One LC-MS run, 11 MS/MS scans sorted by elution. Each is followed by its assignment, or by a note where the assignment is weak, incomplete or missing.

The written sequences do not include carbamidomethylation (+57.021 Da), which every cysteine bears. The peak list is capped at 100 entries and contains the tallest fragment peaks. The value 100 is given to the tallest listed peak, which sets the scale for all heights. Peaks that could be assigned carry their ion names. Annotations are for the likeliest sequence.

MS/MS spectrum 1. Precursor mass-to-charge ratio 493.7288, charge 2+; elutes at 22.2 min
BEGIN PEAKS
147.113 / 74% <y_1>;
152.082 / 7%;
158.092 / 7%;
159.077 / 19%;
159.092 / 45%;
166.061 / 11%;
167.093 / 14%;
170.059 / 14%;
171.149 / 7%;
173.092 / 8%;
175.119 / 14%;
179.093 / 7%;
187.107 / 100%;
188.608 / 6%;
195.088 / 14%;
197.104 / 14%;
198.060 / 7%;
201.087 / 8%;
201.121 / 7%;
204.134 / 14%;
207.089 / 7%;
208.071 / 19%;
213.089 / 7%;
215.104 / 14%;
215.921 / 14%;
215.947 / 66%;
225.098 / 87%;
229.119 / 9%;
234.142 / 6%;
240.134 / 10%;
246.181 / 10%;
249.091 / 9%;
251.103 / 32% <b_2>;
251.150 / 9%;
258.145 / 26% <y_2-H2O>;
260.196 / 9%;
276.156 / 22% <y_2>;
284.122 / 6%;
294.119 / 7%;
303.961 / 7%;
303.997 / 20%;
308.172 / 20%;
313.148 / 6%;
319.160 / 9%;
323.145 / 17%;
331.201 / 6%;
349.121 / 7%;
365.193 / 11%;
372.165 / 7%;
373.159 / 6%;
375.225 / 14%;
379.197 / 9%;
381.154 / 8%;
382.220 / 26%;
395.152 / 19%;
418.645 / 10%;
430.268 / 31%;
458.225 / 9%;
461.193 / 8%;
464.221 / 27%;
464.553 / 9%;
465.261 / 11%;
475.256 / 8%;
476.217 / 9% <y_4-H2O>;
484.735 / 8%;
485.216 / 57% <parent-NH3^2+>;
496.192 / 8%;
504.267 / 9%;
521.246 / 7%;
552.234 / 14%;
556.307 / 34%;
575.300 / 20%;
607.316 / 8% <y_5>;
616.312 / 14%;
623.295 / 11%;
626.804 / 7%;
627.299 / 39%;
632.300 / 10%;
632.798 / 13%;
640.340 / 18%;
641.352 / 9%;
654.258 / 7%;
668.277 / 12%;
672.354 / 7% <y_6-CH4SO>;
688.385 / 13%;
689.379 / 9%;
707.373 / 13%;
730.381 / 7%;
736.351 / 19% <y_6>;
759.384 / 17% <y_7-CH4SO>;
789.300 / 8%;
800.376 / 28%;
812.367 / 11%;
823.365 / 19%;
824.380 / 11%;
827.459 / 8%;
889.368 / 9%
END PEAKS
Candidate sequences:
1) YSEIM[Oxidation]AEK (0.40)

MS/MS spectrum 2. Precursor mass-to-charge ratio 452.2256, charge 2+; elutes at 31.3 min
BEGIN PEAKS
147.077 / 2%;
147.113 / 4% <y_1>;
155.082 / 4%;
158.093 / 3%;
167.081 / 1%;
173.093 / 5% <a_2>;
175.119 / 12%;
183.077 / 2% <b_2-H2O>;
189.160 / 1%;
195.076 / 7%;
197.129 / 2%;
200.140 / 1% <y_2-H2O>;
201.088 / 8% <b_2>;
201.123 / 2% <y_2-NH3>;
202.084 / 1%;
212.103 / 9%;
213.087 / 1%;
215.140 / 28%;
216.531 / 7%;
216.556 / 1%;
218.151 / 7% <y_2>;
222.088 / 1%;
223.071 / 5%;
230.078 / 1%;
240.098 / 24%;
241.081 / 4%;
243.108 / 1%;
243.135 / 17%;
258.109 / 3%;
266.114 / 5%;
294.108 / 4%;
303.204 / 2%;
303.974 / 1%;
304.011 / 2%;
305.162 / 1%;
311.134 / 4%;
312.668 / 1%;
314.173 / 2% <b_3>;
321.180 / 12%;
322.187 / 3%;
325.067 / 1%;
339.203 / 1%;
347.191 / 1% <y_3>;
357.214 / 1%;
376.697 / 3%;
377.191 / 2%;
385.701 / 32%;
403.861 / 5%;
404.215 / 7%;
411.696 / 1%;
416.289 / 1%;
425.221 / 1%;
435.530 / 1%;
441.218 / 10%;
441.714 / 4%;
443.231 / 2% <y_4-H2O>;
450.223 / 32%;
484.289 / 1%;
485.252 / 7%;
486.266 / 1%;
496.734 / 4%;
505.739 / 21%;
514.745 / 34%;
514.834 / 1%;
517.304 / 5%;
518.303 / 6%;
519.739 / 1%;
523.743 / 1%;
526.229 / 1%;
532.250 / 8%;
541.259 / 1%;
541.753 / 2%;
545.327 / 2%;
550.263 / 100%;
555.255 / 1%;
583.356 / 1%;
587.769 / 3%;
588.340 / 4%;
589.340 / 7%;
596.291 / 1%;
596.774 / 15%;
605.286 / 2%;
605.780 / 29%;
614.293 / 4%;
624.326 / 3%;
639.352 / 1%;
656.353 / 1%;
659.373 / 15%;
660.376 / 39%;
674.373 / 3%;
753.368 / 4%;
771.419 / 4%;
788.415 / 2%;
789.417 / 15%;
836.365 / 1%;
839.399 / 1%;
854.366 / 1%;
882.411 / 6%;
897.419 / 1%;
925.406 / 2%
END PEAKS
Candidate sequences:
1) EAIENEAK (0.40)
Likely also present: LEAALGEAK (2+, m/z 451.25): 243.135 is b_2, 404.215 is y_4, 517.304 is y_5, 588.340 is y_6, 659.373 is y_7, 788.415 is y_8

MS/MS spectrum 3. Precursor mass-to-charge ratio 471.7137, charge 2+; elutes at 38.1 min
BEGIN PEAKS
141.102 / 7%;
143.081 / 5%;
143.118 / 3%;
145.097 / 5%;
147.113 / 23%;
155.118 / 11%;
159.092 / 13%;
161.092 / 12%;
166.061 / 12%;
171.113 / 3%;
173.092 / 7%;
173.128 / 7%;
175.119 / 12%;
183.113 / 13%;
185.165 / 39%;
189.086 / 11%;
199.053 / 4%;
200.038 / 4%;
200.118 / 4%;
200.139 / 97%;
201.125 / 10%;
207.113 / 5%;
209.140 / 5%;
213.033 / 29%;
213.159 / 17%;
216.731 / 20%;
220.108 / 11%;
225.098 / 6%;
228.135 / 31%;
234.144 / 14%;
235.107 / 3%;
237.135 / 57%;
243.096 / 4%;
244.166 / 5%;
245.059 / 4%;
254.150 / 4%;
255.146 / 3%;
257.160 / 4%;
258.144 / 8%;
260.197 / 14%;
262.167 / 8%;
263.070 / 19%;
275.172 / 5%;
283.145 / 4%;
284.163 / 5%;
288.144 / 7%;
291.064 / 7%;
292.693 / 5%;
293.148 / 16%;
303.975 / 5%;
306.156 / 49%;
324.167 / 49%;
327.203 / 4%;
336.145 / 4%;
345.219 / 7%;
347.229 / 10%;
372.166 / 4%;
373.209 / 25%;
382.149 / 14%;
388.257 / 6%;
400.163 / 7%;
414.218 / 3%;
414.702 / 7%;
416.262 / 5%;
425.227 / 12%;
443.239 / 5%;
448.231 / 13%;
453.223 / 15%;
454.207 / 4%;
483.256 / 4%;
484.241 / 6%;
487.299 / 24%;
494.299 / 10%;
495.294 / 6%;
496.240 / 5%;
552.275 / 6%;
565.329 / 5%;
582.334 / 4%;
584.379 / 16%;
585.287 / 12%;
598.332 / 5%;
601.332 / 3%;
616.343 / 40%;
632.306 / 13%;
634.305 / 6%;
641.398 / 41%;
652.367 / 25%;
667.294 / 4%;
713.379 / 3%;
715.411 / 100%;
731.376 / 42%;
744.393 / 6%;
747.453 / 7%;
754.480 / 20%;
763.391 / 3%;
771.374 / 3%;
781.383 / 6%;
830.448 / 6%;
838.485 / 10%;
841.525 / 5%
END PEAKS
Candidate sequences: no reliable match

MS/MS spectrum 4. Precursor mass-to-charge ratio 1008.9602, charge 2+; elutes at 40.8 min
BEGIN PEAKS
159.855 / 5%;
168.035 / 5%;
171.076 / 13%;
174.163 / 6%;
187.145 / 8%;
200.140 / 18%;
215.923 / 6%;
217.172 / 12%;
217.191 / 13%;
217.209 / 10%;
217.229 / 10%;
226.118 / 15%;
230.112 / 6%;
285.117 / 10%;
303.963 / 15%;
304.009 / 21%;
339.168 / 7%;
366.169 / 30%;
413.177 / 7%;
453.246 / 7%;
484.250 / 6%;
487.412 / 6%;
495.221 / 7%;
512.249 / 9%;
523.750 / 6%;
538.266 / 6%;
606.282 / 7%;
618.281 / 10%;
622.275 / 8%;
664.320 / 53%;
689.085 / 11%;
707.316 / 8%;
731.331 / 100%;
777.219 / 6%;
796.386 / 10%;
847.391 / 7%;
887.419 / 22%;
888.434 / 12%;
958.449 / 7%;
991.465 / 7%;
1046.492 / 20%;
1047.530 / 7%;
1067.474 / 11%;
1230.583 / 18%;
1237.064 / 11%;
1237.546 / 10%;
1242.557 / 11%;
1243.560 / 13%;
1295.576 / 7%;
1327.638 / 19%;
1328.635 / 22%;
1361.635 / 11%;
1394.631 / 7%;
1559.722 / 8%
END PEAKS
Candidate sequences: no confident match

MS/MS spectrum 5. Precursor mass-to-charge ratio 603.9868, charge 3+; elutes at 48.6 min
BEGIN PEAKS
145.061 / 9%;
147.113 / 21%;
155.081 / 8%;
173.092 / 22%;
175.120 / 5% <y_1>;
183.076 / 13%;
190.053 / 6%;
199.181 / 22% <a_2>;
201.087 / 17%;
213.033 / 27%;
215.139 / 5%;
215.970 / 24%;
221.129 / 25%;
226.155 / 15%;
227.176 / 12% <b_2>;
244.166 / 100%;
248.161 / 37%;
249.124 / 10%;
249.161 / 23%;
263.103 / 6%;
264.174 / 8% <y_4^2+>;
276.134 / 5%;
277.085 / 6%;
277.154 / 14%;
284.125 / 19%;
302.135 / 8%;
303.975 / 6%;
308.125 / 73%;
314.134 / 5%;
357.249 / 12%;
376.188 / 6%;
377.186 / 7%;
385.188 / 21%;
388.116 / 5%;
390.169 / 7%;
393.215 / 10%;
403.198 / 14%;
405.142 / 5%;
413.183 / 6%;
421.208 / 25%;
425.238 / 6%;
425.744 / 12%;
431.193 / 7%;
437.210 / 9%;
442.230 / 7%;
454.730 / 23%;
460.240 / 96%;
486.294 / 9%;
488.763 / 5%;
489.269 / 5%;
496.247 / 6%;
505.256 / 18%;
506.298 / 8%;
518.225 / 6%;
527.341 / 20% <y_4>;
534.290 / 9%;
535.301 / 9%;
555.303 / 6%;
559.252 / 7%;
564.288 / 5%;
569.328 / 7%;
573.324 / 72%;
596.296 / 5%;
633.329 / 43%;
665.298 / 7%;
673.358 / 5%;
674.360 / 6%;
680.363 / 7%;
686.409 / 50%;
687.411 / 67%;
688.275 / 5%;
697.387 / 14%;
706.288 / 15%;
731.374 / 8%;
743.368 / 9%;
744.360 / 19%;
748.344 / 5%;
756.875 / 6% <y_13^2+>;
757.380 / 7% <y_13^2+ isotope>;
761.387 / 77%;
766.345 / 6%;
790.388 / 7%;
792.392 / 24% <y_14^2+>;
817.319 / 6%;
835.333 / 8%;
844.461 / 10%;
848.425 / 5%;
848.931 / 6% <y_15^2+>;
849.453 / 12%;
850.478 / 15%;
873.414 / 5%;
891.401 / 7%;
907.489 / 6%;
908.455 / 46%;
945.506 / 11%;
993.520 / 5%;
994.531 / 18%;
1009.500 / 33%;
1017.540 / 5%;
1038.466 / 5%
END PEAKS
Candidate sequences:
1) ILANGEIVQDDDPRVR (0.55)

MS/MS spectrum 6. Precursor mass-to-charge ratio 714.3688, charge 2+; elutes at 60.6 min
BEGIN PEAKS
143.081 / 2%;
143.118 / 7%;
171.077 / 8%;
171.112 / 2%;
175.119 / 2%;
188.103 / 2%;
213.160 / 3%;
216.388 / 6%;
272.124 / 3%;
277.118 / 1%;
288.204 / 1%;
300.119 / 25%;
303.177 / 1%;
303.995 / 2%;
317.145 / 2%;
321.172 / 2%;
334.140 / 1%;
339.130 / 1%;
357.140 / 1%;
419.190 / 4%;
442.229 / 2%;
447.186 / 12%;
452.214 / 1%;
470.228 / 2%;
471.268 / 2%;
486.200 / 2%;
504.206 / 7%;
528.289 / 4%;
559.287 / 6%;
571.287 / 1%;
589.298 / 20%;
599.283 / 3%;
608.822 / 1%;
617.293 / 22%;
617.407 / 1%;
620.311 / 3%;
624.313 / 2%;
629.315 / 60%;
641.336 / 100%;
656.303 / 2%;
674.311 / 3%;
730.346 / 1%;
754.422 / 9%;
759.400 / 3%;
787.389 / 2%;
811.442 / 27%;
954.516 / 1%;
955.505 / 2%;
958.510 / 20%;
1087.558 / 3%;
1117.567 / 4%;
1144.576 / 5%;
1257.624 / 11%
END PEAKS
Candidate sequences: no confident match

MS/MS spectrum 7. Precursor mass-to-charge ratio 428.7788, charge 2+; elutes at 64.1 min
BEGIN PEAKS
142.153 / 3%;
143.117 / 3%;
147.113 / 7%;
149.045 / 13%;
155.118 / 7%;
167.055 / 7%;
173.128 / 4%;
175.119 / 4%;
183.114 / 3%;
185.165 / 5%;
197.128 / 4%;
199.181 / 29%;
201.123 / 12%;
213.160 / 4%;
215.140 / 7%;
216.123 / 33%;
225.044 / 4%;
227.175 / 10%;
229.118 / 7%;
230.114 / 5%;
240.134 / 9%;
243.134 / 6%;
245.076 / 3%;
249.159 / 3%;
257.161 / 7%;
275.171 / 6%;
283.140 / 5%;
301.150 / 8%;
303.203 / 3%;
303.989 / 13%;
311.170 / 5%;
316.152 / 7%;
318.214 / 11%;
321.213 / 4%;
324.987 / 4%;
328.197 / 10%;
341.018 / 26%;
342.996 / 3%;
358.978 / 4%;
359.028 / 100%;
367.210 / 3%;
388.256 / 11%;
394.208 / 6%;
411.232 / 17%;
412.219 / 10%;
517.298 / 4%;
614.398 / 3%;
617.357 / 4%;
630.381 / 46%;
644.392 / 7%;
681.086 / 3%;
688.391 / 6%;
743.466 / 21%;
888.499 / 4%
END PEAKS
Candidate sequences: not identified

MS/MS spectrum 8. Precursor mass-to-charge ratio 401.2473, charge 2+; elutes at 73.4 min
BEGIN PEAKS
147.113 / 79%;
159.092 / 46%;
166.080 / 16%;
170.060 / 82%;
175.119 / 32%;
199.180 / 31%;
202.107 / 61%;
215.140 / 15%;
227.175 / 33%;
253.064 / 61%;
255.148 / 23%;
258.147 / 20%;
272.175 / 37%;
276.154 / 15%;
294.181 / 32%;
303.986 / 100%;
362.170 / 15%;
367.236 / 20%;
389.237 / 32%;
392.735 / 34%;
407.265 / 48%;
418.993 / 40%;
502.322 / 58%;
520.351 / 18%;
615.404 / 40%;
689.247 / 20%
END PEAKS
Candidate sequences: none found

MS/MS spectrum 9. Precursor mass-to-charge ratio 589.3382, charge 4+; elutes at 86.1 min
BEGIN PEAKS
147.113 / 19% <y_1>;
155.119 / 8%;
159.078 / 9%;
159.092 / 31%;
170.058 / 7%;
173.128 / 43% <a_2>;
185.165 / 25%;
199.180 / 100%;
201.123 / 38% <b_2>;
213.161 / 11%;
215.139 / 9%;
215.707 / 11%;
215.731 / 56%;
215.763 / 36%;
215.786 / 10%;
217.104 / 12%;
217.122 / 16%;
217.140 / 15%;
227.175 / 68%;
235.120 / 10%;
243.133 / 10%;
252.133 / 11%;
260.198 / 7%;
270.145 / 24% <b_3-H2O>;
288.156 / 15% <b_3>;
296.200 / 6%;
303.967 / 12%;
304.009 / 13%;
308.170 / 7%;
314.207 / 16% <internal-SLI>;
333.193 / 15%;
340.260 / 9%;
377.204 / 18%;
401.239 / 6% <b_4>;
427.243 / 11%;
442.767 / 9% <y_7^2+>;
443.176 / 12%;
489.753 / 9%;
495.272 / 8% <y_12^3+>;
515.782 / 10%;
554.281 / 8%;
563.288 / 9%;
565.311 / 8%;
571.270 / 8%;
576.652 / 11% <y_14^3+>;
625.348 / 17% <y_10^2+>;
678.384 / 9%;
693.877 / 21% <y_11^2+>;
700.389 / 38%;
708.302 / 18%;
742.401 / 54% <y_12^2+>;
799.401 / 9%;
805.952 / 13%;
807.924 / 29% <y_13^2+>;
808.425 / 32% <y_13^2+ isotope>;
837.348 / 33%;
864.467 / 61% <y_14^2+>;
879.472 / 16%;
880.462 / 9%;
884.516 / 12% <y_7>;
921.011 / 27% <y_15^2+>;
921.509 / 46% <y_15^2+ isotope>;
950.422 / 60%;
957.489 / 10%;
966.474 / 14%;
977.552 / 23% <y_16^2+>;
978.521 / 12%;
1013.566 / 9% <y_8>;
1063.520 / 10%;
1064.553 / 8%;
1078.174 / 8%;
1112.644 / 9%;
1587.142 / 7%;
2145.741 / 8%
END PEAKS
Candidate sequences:
1) LSSLIIIMPHHVEPLERLEK (0.99)
Likely also present: LLIEMEDWK (2+, m/z 588.80): 227.175 is b_2, 333.193 is y_2, 340.260 is b_3, 708.302 is y_5, 837.348 is y_6, 1063.520 is y_8

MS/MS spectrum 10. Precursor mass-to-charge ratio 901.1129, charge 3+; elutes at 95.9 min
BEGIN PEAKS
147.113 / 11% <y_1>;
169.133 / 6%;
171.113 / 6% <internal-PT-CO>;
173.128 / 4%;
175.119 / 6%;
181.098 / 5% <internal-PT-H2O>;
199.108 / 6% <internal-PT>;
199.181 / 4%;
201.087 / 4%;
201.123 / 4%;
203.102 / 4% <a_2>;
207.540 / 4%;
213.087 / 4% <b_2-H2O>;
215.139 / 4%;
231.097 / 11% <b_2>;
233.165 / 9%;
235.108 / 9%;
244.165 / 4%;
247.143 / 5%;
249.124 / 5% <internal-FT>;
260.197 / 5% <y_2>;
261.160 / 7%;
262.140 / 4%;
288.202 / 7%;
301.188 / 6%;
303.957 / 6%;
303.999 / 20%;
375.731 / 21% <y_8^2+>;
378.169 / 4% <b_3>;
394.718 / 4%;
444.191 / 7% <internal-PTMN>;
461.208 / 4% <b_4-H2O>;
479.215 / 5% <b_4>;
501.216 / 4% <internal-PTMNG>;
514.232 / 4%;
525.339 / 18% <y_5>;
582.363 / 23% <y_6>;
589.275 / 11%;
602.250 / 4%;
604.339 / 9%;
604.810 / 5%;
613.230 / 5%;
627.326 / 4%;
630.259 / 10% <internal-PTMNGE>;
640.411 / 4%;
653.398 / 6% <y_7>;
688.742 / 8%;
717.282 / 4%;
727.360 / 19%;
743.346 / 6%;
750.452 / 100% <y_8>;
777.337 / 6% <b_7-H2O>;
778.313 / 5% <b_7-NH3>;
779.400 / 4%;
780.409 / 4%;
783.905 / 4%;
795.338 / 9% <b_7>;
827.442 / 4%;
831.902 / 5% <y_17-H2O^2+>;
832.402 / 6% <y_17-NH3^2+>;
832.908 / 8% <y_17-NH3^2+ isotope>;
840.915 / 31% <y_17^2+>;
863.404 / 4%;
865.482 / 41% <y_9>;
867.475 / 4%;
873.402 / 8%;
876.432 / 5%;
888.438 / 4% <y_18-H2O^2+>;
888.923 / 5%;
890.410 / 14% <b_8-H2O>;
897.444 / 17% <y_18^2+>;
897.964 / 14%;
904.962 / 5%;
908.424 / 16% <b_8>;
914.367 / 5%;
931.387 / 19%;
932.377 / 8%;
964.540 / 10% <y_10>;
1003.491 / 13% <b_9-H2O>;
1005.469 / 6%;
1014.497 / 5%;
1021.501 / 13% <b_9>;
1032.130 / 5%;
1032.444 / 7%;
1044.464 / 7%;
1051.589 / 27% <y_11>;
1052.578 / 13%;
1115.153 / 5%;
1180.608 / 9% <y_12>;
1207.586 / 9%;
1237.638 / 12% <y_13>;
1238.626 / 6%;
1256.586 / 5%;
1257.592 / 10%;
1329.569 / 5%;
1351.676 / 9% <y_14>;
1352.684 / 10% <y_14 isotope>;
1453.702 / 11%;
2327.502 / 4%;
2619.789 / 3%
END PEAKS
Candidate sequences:
1) TEFTQGMILPTMNGESVDPAGPPALK (0.99)

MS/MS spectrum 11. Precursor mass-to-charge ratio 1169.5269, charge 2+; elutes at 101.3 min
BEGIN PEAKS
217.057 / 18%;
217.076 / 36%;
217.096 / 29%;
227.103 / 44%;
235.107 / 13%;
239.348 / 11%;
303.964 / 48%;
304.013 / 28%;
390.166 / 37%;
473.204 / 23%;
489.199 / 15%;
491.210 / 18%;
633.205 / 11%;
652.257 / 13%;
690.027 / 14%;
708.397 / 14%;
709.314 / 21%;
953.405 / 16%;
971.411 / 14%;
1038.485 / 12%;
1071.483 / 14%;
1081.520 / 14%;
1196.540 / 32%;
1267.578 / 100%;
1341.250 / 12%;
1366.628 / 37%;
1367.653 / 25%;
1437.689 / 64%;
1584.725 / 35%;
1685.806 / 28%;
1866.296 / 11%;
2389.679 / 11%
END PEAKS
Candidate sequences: no peptide assigned
Seems to contain ions of: DFPEYTFAVADEEDFATELK (2+, m/z 1169.03): 489.199 is b_4, 652.257 is b_5, 708.397 is y_6, 971.411 is b_8, 1196.540 is y_10, 1366.628 is y_12

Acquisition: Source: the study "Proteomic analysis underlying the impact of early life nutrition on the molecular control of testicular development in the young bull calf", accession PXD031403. Sample from Bos taurus. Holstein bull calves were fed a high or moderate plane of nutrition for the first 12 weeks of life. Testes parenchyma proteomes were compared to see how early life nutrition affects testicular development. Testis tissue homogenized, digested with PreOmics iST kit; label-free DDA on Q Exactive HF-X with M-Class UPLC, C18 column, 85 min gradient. Sample details: material: testes parenchyma. Protein cleavage by trypsin. Fragmented using HCD.